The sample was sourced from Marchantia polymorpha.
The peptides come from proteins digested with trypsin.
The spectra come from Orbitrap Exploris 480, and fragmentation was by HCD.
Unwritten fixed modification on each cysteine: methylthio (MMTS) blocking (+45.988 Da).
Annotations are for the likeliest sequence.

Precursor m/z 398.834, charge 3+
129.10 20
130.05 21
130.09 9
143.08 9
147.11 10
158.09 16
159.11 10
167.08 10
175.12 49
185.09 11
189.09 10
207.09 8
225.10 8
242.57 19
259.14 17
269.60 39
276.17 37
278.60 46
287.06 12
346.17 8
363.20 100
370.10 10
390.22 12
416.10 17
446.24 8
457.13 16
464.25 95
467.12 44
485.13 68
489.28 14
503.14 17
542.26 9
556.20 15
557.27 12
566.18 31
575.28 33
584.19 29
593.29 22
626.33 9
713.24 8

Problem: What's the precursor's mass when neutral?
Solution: Neutral mass = 3 × (m/z − 1.00728) = 1193.480 Da.

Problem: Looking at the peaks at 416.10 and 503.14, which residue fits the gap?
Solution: Gap of 87.04 observed, consistent with residue mass 87.03 for serine (S).

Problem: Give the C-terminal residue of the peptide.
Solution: R = arginine.

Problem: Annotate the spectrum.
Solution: 175.12 is y1 +R; 276.17 is y2 +T; 363.20 is y3 +S; 464.25 is y4 +T; 593.29 is y5 +E; 416.10 is b3 +ECH; 503.14 is b4 +S; 158.09 is y1-NH3; 259.14 is y2-NH3; 346.17 is y3-NH3; 446.24 is y4-H2O; 575.28 is y5-H2O; 485.13 is b4-H2O; 584.19 is b5-H2O; 713.24 is b6-H2O; 189.09 is TS internal; 207.09 is HS-H2O internal; 225.10 is HS internal; 287.06 is CH internal

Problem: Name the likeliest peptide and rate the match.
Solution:
1) ECHSVETSTR - 99%